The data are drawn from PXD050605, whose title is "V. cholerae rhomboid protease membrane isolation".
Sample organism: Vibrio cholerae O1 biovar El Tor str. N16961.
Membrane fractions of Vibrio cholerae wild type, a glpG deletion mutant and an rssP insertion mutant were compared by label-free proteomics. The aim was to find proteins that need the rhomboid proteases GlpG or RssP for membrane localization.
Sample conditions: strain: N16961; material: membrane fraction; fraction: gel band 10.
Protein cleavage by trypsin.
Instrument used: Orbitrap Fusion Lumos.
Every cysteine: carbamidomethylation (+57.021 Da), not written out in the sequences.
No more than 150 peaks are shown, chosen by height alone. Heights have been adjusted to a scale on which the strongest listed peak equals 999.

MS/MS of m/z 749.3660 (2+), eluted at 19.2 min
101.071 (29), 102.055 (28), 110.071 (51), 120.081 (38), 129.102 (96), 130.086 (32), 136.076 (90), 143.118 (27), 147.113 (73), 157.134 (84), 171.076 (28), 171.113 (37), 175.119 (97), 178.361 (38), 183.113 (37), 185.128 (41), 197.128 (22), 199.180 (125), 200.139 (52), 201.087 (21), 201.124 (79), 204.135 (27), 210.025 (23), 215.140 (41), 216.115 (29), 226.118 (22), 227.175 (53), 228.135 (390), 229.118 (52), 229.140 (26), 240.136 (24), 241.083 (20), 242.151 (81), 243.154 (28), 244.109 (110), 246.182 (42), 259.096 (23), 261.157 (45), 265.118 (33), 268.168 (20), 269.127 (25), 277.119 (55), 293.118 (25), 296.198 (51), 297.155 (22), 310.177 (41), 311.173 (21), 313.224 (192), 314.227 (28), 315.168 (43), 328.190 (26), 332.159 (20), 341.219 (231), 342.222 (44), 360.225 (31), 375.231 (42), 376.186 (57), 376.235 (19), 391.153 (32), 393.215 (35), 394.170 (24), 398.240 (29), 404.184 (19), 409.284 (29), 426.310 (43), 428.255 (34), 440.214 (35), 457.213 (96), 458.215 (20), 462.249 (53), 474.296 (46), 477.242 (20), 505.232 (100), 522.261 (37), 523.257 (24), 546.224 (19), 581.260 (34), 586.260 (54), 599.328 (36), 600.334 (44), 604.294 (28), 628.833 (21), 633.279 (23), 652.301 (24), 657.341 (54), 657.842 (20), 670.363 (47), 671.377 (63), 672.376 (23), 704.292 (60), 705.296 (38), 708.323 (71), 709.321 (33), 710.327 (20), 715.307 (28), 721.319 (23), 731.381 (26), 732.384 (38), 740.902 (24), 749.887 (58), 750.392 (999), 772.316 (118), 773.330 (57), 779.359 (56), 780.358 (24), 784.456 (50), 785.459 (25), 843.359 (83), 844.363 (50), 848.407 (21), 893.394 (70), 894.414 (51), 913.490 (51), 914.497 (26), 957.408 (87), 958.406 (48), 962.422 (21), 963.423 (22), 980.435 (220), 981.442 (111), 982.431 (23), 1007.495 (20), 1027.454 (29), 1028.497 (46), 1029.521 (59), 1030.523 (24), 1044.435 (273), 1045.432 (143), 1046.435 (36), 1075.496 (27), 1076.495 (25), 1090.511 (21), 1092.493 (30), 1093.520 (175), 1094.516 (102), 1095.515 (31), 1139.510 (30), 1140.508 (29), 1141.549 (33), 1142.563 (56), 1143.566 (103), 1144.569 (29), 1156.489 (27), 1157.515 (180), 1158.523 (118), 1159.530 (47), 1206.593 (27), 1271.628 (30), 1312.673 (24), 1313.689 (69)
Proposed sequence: GGLILSNAGEEM[+15.9949]YK
Certainty: near certain
Mods: oxidation on M12 | Formula: C64H104N16O23S | Monoisotopic mass: 1496.7181 Da | Share of listed intensity explained: 42% | Cleavages seen: 11 of 13 | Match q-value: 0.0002 | Taxon: Vibrio cholerae | Precursor neutral mass: 1496.717 Da | Order not shown by the fragments: G1-L3
Fragment annotation: 102.055 [E immonium], 129.102 [y1-H2O], 130.086 [y1-NH3], 136.076 [Y immonium], 147.113 [y1], 200.139 [a3], 228.135 [b3], 229.140 [b3 isotope], 297.155 [int LSN-H2O], 310.177 [y2], 313.224 [a4], 314.227 [a4 isotope], 315.168 [int LSN], 341.219 [b4], 342.222 [b4 isotope], 393.215 [y3-CH4SO], 457.213 [y3], 458.215 [y3 isotope], 522.261 [y4-CH4SO], 586.260 [y4], 708.323 [y6-CH4SO], 709.321 [y6-CH4SO isotope], 710.327 [y6-CH4SO 2nd isotope], 715.307 [y5], 772.316 [y6], 779.359 [y7-CH4SO], 780.358 [y7-CH4SO isotope], 843.359 [y7], 844.363 [y7 isotope], 957.408 [y8], 958.406 [y8 isotope], 980.435 [y9-CH4SO], 981.442 [y9-CH4SO isotope], 1044.435 [y9], 1045.432 [y9 isotope], 1046.435 [y9 2nd isotope], 1093.520 [y10-CH4SO], 1094.516 [y10-CH4SO isotope], 1095.515 [y10-CH4SO 2nd isotope], 1139.510 [y10-H2O], 1140.508 [y10-H2O isotope], 1157.515 [y10], 1158.523 [y10 isotope], 1159.530 [y10 2nd isotope]